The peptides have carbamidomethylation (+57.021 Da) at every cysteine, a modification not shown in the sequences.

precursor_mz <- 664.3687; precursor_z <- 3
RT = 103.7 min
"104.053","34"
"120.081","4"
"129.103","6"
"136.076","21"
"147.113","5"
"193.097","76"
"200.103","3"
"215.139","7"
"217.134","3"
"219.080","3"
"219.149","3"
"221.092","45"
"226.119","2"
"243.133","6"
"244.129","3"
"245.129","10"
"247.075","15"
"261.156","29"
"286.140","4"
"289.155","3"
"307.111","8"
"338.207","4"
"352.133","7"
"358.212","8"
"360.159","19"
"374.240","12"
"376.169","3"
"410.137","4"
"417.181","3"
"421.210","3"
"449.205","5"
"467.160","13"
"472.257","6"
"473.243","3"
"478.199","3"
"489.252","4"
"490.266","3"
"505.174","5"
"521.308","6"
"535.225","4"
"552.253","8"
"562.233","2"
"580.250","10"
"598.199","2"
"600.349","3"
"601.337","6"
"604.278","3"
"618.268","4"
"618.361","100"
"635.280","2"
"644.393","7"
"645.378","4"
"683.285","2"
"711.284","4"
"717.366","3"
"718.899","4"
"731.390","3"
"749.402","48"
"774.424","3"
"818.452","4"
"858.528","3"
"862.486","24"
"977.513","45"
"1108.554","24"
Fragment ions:
m/z 104.053: imm M
m/z 120.081: imm F
m/z 215.139: a2
m/z 243.133: b2
m/z 338.207: b3-H2O
m/z 521.308: y9-NH3++
m/z 644.393: y5
m/z 645.378: y12++
m/z 718.899: y13++
m/z 774.424: y14-NH3++
m/z 818.452: y15++
m/z 858.528: y7
Potential peptides:
1. ELLAQFSSGSLTLPMLKR (prob. 90%)
PTMs: none | Molecular formula: C89H151N23O26S | Calculated monoisotopic mass: 1990.0921 Da | Precursor error: -3.9 ppm | Explained intensity: 12% | Backbone bonds with an ion: 6 of 17 | From protein: Epiplakin (Eppk1, Q8R0W0)
Probable co-eluting peptide: GYMDLMPFINK [z=2] - y1 147.113, b2 221.092, y2 261.156, b3 352.133, y3 374.240, b4 467.160, b5 580.250, y5 618.361, b6 711.284, y6 749.402, y7 862.486, y8 977.513, y9 1108.554

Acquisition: Derived from Mus musculus. Peptides were generated by digestion with trypsin. Fragmentation was carried out by HCD, with Q Exactive HF-X as the instrument.